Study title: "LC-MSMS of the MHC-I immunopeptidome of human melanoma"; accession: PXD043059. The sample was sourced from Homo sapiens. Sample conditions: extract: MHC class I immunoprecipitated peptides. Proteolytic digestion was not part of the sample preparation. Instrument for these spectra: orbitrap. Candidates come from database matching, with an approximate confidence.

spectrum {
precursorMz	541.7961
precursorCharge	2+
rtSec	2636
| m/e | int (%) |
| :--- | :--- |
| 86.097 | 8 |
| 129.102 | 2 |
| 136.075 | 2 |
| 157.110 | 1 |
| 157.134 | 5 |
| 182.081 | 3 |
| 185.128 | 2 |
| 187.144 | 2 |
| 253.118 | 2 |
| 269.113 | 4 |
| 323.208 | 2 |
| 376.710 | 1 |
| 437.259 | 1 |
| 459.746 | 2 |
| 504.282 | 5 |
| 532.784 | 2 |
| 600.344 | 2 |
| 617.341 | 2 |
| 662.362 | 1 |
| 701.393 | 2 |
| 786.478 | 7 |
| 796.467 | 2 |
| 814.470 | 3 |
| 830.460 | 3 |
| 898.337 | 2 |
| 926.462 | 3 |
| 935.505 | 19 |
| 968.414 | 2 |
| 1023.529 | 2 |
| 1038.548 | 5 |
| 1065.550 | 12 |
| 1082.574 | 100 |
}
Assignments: 86.097 (immonium L/I); 136.075 (immonium Y); 182.081 (y1); 269.113 (y2); 532.784 (precursor-H2O++); 600.344 (b5); 701.393 (b6); 786.478 (a7); 796.467 (b7-H2O); 814.470 (b7)
Candidate sequences:
1. RSEKVTISY [weak, 50%]
2. VTRDKTISY [weak, 40%]
Neutral mass: 1081.578 Da